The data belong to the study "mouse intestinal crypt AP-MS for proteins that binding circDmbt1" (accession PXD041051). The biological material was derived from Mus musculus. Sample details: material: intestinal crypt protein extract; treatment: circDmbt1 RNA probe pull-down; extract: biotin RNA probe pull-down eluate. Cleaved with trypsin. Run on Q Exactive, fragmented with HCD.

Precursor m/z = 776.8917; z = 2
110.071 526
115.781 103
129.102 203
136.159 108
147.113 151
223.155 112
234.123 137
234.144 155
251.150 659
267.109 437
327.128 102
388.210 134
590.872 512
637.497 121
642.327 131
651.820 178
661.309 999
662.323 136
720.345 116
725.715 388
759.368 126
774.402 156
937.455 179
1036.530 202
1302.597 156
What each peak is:
- imm H, 110.071
- y1-H2O+, 129.102
- y1+, 147.113
- a2+, 223.155
- y2+, 234.144
- b2+, 251.150
- internal HE, 267.109
- internal PND, 327.128
- b3+, 388.210
- y11++, 651.820
- y6+, 661.309
- y12++, 720.345
- y7+, 774.402
- y8+, 937.455
- y9+, 1036.530
- b11-NH3+, 1302.597
Interpretation: LHHEVYLPNDTSK
ID confidence: 99%
Could also be: none
Mods: none
Share of listed intensity explained: 72%
Bonds covered: 9 of 12
From protein: Unconventional myosin-VIIb (Myo7b, Q99MZ6)
Neutral mass: 1551.769 Da
Order not shown by the fragments: P8-T11